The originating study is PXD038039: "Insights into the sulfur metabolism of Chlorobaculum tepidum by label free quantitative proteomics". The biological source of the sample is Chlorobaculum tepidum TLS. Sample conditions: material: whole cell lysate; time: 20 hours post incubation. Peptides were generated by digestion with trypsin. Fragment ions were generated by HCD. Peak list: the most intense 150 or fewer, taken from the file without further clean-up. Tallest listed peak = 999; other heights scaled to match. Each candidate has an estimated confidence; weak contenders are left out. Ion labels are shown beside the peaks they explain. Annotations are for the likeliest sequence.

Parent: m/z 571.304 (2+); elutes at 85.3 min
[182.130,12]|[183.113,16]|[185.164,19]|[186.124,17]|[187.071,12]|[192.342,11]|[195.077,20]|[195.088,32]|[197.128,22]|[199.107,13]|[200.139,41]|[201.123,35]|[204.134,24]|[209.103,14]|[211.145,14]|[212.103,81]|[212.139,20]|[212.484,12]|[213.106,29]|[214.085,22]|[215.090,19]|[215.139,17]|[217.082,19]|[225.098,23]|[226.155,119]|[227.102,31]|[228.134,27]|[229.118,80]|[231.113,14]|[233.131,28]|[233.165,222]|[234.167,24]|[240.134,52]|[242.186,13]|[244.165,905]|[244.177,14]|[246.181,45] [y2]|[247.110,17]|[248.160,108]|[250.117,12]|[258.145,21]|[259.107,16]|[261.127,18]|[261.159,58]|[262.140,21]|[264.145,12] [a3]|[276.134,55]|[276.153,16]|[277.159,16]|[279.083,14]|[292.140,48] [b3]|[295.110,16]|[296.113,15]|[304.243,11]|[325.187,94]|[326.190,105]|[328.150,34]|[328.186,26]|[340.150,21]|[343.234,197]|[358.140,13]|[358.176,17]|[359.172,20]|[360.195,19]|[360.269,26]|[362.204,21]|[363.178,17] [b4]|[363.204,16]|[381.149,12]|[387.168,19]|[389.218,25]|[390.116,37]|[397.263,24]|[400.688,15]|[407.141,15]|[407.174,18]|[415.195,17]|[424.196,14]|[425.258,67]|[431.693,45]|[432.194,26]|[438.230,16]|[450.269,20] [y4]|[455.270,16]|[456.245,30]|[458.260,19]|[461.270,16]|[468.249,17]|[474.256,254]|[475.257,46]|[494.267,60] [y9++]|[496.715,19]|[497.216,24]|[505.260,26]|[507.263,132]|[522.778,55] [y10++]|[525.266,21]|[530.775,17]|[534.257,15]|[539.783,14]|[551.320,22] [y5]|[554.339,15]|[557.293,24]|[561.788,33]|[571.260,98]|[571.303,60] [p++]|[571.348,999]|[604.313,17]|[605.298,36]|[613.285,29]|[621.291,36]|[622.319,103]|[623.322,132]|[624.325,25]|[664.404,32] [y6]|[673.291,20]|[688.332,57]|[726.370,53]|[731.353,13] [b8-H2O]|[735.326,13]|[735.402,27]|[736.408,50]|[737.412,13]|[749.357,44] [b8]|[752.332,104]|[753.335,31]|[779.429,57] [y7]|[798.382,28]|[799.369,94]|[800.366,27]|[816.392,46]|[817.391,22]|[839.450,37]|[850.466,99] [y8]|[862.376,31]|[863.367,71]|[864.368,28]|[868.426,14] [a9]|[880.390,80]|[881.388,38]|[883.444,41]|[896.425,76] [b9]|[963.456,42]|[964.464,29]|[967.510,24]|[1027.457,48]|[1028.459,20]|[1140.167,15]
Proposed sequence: PGHADLTGFVK 0.90
Modifications: none; Formula: C52H80N14O15; Calculated mass: 1140.5928 Da; Matched intensity: 9%; Cleavages seen: 9 of 10; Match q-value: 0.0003; Protein: Chorismate synthase (aroC, Q8KCI9); Position in protein: 107-117; Precursor neutral mass: 1140.593 Da; Order not shown by the fragments: V10-K11